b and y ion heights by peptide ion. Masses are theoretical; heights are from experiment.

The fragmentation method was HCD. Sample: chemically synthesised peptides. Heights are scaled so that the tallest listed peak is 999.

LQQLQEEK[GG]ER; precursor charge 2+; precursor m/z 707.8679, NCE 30
* mz = 1045.527, relInt = 999, assignment = y7
* mz = 1173.586, relInt = 889, assignment = y8
* mz = 932.443, relInt = 869, assignment = y6
* mz = 242.150, relInt = 859, assignment = b2
* mz = 804.385, relInt = 659, assignment = y5
* mz = 370.208, relInt = 490, assignment = b3
* mz = 675.342, relInt = 320, assignment = y4
* mz = 175.119, relInt = 240, assignment = y1
* mz = 546.299, relInt = 240, assignment = y3

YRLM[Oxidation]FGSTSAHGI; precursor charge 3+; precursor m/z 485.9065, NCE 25
* mz = 132.102, relInt = 999, assignment = y1
* mz = 580.291, relInt = 490, assignment = b4
* mz = 484.251, relInt = 340, assignment = y5
* mz = 290.649, relInt = 270, assignment = b4^2
* mz = 585.299, relInt = 270, assignment = y6
* mz = 392.694, relInt = 230, assignment = b6^2
* mz = 729.353, relInt = 190, assignment = y8
* mz = 784.381, relInt = 150, assignment = b6
* mz = 326.182, relInt = 140, assignment = y3
* mz = 433.256, relInt = 130, assignment = b3
* mz = 189.123, relInt = 120, assignment = y2
* mz = 436.210, relInt = 110, assignment = b7^2
* mz = 364.183, relInt = 90, assignment = b5^2
* mz = 727.360, relInt = 80, assignment = b5
* mz = 293.153, relInt = 70, assignment = y6^2
* mz = 320.172, relInt = 60, assignment = b2
* mz = 397.219, relInt = 60, assignment = y4
* mz = 876.421, relInt = 50, assignment = y9

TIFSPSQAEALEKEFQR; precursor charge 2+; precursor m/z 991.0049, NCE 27
* mz = 766.889, relInt = 999, assignment = y13^2
* mz = 883.939, relInt = 899, assignment = y15^2
* mz = 810.405, relInt = 659, assignment = y14^2
* mz = 1532.770, relInt = 519, assignment = y13
* mz = 215.139, relInt = 330, assignment = b2
* mz = 1220.627, relInt = 230, assignment = y10
* mz = 1020.547, relInt = 220, assignment = y8
* mz = 362.207, relInt = 190, assignment = b3
* mz = 1149.590, relInt = 190, assignment = y9
* mz = 836.426, relInt = 180, assignment = y6
* mz = 707.383, relInt = 150, assignment = y5
* mz = 949.510, relInt = 150, assignment = y7
* mz = 1619.802, relInt = 150, assignment = y14
* mz = 449.239, relInt = 130, assignment = b4
* mz = 450.246, relInt = 130, assignment = y3
* mz = 1435.718, relInt = 100, assignment = y12
* mz = 175.119, relInt = 80, assignment = y1
* mz = 579.289, relInt = 80, assignment = y4
* mz = 1766.871, relInt = 70, assignment = y15
* mz = 1348.686, relInt = 60, assignment = y11
* mz = 718.362, relInt = 50, assignment = y12^2
* mz = 1531.764, relInt = 40, assignment = b14
* mz = 303.178, relInt = 30, assignment = y2
* mz = 674.846, relInt = 30, assignment = y11^2
* mz = 832.420, relInt = 30, assignment = b8
* mz = 940.481, relInt = 30, assignment = y16^2
* mz = 961.463, relInt = 30, assignment = b9
* mz = 1145.584, relInt = 30, assignment = b11
* mz = 761.383, relInt = 20, assignment = b7
* mz = 1032.500, relInt = 20, assignment = b10
* mz = 1274.626, relInt = 20, assignment = b12
* mz = 1806.891, relInt = 10, assignment = b16